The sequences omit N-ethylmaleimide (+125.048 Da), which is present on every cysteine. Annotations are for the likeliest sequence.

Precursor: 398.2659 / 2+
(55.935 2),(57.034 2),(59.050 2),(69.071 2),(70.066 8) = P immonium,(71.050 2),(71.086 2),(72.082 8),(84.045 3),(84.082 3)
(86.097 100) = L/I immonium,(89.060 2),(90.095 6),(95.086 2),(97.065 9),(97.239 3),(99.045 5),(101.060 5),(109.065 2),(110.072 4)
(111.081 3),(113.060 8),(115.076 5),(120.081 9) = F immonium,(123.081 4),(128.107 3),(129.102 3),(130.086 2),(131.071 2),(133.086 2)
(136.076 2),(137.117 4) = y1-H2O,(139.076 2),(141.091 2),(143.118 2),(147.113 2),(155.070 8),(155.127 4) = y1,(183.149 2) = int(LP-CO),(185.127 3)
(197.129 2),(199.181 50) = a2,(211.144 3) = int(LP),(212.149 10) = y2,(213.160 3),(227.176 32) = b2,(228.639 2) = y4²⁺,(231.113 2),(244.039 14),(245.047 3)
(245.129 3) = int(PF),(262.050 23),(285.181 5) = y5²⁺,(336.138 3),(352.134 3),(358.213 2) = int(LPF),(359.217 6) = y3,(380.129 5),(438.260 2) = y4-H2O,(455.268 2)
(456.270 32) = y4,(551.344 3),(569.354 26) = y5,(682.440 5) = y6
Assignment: LLLPFGK[+8.0142]
How sure: 0.99
Close rivals: n/a
PTMs: a heavy SILAC label on K7
Explained intensity: 63%
Bonds covered: 6 of 6
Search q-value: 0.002
Observed mass: 794.517 Da
Stretches of unproven order: none

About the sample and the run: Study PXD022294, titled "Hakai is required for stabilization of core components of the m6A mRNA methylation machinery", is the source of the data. The sample comes from Drosophila melanogaster. Sample details: strain: S2R+; material: cells; silac mix: Hakai knockdown (heavy) vs lacZ control knockdown (light), forward. Digestion enzyme: trypsin. For these measurements the instrument was Q Exactive Plus and fragmentation was done by HCD.